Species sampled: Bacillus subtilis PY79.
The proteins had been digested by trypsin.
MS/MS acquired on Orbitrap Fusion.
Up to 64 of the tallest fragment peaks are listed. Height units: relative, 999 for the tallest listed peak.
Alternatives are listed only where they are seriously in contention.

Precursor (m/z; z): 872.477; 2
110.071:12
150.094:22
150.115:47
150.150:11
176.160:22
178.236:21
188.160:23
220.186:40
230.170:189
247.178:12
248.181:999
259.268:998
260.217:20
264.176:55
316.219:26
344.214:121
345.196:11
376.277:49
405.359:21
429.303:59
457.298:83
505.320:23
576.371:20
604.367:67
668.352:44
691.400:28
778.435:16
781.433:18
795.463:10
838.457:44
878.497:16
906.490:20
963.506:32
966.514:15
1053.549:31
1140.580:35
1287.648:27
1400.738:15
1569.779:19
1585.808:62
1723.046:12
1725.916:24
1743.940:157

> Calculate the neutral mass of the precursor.
The expression (m/z − 1.00728) × 2 evaluates to 1742.939 Da.

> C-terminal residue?
Lysine, i.e. K.

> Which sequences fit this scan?
1) [TMT6plex]-NLFSSQGIM[Dioxidation]EK[TMT6plex] - 90%

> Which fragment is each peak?
230.170: whole tag
1743.940: prec
344.214: b(1)
457.298: b(2)
604.367: b(3)
429.303: a(2)
376.277: y(1)
838.457: y(5)
668.352: y(3)
1140.580: y(8)
963.506: b(7)
1053.549: y(7)
691.400: b(4)
1287.648: y(9)
316.219: a(1)
505.320: y(2)
906.490: b(6)
576.371: a(3)
781.433: y(4)
878.497: a(6)
778.435: b(5)
1400.738: y(10)
966.514: y(6)

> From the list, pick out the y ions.
y1, y2, y3, y4, y5, y6, y7, y8, y9 and y10.

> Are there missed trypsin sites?
It has none.

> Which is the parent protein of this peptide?
Small ribosomal subunit protein bS16 (rpsP, P21474), residues 72 to 82.